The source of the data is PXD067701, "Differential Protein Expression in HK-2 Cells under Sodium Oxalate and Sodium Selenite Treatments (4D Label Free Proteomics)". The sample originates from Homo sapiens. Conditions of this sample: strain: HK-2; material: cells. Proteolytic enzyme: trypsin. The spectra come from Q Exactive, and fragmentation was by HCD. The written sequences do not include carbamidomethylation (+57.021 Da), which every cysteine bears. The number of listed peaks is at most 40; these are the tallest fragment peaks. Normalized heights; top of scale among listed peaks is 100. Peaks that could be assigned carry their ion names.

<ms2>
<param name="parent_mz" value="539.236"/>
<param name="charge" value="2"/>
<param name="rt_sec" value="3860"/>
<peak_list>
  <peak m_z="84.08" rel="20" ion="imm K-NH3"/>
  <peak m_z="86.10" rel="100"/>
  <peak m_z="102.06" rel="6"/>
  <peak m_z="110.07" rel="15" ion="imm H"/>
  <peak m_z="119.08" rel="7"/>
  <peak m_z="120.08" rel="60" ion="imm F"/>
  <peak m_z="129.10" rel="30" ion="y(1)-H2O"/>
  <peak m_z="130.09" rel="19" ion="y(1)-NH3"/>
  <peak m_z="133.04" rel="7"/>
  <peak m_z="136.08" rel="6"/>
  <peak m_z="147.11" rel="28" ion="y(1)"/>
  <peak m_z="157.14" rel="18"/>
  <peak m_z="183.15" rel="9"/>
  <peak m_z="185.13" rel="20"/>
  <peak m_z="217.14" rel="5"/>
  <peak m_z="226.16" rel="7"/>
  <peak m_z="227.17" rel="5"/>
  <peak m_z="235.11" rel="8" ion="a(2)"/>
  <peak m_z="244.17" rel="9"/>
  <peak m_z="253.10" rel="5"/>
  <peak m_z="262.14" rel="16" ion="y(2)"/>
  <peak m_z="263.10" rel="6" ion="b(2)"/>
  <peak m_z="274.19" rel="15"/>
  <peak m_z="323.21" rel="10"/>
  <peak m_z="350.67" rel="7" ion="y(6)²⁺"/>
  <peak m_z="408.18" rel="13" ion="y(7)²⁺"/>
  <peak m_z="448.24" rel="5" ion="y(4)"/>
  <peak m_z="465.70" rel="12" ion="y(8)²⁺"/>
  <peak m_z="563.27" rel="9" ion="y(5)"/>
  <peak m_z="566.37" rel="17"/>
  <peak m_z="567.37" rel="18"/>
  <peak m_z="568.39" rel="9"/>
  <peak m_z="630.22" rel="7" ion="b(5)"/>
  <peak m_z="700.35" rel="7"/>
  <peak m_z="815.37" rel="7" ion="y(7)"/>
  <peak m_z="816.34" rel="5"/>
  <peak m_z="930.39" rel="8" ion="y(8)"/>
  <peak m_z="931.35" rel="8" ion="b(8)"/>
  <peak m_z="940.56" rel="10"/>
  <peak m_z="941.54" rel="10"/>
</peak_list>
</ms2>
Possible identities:
1. FDDHDSVDK: 0.99
PTMs: none
Matched intensity: 48%
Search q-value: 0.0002
Precursor neutral mass: 1076.457 Da
Cleavage: one end was not made by the enzyme